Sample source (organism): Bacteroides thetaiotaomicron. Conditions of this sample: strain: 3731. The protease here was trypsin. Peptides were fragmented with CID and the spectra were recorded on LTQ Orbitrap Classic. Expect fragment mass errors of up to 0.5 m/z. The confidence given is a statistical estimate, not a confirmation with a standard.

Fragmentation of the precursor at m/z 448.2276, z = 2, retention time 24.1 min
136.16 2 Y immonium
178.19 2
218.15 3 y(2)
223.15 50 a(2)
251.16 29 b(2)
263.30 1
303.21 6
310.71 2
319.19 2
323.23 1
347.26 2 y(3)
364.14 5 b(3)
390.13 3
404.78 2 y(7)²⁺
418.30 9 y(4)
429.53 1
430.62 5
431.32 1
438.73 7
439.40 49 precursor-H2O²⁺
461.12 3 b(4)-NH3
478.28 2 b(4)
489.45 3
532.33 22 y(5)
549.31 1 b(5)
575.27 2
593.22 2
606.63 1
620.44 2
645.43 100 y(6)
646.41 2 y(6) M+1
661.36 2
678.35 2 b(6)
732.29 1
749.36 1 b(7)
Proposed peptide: SYLNAEAK 99%
Formula: C39H62N10O14
Theoretical neutral mass: 894.4447 Da
Share of listed intensity explained: 87%
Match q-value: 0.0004
Measured neutral mass: 894.441 Da